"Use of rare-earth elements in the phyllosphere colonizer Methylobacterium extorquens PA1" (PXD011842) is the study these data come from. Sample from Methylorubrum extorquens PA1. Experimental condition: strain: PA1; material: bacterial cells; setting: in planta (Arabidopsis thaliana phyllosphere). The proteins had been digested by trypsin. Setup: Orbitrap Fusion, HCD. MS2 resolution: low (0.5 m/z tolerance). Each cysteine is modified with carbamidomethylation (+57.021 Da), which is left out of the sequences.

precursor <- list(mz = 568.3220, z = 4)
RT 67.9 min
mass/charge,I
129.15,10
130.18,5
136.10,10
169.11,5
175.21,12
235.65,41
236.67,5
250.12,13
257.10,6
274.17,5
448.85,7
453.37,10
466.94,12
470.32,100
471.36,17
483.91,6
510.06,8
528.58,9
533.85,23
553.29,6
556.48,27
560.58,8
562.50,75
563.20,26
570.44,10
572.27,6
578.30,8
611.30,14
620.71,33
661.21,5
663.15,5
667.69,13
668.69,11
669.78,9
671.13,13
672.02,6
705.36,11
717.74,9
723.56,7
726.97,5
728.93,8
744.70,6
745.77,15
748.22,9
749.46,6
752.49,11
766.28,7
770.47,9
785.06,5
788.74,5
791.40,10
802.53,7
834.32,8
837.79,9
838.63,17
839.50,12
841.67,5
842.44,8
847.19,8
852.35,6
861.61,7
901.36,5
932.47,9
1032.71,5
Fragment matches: {"175.21": "y1", "274.17": "y2", "470.32": "y4", "235.65": "y4 2+", "838.63": "y8", "483.91": "y9 2+", "620.71": "y12 2+", "705.36": "y14 2+", "847.19": "y17 2+", "578.30": "b4", "748.22": "b6", "861.61": "b7", "932.47": "b8", "466.94": "b8 2+", "745.77": "b14 2+", "901.36": "b17 2+", "453.37": "y4-NH3", "250.12": "a2", "136.10": "immonium Y", "471.36": "y4 isotope"}
Peptide call: NYYHIGIAVGTDKGLVVPVVR
ID confidence: 99%
Close rivals: none in contention
Modifications: none | Calculated mass: 2269.2583 Da | Explained intensity: 43% | Cleavages seen: 11 of 20 | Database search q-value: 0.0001 | Measured neutral mass: 2269.259 Da | Residues the ladder does not order: N1-H4, I5-G6, G10-D12, L15-V17, P18-V19